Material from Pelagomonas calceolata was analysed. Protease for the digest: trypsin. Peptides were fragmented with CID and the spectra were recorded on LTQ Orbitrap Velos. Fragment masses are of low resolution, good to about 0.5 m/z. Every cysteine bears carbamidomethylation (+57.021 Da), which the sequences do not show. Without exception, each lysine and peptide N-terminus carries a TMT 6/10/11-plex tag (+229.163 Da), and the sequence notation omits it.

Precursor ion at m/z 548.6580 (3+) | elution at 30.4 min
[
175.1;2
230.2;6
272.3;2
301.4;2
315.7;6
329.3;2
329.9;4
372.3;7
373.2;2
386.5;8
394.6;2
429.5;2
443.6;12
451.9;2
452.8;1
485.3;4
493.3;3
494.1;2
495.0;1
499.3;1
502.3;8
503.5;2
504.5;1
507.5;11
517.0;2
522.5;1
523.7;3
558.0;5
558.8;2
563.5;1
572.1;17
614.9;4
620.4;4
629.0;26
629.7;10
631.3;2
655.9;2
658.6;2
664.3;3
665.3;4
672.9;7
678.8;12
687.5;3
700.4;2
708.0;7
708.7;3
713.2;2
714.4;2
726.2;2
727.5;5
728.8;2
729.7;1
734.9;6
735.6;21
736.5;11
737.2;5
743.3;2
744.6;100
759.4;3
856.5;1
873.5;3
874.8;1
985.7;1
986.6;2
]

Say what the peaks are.
175.1 -> y1, 329.9 -> b2^2, 386.5 -> b3^2, 443.6 -> b4^2, 502.3 -> y4, 507.5 -> b5^2, 572.1 -> b6^2, 629.0 -> b7^2, 631.3 -> y5, 678.8 -> b8^2, 735.6 -> b9^2, 759.4 -> y6, 873.5 -> y7

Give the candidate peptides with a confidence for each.
- AKINQENVNR: near certain